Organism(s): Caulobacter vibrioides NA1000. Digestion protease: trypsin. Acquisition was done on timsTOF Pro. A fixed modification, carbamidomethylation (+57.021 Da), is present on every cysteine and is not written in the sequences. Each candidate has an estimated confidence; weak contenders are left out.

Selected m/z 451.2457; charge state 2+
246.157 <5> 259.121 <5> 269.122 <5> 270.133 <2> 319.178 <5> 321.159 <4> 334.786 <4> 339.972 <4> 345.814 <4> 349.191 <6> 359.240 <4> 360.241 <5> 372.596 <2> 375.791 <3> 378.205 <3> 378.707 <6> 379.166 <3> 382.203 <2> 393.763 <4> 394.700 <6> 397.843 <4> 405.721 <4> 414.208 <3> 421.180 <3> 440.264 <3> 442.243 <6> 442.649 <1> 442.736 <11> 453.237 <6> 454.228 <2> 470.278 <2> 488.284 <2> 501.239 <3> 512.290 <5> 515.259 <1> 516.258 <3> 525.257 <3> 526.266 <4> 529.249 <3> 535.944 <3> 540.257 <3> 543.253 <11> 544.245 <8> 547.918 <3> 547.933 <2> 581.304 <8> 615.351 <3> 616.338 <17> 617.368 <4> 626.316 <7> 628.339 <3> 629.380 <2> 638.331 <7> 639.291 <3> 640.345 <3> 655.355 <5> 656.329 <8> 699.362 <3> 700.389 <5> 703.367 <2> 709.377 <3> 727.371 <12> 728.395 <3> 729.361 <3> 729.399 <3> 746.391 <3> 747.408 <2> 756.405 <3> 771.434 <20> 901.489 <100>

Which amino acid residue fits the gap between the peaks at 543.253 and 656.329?
For a gap of 113.076, the match is leucine or isoleucine (L/I), with residue mass 113.084.

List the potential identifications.
ERQEIAR
Confidence: very strong, 98%

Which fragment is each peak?
246.16 is y2 | 269.12 is b2-NH3 | 359.24 is y3 | 378.21 is y6-NH3++ | 414.21 is b3 | 442.24 is precursor-H2O++ | 442.74 is precursor-NH3++ | 470.28 is y4-H2O | 488.28 is y4 | 515.26 is a4 | 543.25 is b4 | 616.34 is y5 | 628.34 is a5 | 638.33 is b5-H2O | 656.33 is b5 | 727.37 is b6 | 901.49 is precursor

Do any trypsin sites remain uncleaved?
1 left uncut: after R2.